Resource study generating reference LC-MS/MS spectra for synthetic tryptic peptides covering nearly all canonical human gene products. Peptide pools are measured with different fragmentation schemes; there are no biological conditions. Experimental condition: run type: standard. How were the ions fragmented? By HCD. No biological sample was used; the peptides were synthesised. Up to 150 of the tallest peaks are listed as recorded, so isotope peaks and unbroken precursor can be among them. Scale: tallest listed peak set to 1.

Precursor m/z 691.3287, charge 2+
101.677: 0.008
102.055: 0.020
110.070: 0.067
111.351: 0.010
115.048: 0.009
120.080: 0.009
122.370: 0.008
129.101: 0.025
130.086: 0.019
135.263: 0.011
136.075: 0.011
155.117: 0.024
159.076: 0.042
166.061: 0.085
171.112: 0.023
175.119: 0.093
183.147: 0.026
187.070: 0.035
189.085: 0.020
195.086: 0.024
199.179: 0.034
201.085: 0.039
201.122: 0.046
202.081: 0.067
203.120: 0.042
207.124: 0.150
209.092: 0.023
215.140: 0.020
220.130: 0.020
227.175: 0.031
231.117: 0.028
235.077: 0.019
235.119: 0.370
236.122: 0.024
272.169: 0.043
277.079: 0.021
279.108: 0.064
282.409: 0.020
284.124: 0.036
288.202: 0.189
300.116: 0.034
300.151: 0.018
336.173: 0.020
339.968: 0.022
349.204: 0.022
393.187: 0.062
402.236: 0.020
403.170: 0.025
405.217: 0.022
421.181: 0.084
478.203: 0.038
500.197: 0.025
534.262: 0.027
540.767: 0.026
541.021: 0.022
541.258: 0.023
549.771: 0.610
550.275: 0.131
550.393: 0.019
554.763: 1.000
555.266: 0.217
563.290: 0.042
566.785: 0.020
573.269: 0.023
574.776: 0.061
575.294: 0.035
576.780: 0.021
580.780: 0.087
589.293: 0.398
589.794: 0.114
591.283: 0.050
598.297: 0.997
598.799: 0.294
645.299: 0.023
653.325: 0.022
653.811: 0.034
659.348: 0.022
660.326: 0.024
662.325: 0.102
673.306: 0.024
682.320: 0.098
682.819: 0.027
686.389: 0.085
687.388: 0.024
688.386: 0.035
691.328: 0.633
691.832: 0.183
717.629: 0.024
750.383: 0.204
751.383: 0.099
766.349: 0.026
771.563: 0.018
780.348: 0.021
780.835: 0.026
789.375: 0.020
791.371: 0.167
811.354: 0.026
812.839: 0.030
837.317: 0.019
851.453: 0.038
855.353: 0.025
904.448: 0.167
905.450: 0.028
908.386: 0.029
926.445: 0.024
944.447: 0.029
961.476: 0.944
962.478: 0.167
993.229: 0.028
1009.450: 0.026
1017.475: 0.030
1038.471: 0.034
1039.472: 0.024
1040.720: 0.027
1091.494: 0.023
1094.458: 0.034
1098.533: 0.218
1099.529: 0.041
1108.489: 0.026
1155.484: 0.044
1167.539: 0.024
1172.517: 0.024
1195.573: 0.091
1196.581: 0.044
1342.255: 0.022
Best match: GEPHGLENMELR
Match confidence: very strong
Modifications: none; Calculated monoisotopic mass: 1380.6456 Da; Precursor error: -2.0 ppm; Observed mass: 1380.643 Da; Residues the ladder does not order: G1-E2, N8-E10
Fragment annotation: {"598.30": "y10++", "961.48": "y8", "691.33": "precursor++", "549.77": "y9++", "589.29": "y10-H2O++", "235.12": "int(PH)", "598.80": "y10++ 13C", "1098.53": "y9", "288.20": "y2", "691.83": "precursor++ 13C", "904.45": "y7", "791.37": "y6", "962.48": "y8 13C", "207.12": "int(PH-CO)", "550.28": "y9++ 13C", "589.79": "y10-H2O++ 13C", "662.33": "y5", "682.32": "precursor-H2O++", "175.12": "y1", "421.18": "b4", "110.07": "imm. H", "393.19": "a4", "591.28": "b6", "563.29": "a6", "159.08": "a2", "1099.53": "y9 13C", "478.20": "b5", "284.12": "b3", "187.07": "b2", "653.81": "y11-H2O++", "1094.46": "b10", "944.45": "y8-NH3", "905.45": "y7 13C", "534.26": "int(PHGLE)", "682.82": "precursor-H2O++ 13C", "540.77": "y9-H2O++", "403.17": "b4-H2O", "236.12": "int(PH) 13C", "195.09": "int(HG)", "171.11": "int(GL)", "541.26": "y9-NH3++", "645.30": "y5-NH3", "102.06": "imm. E"}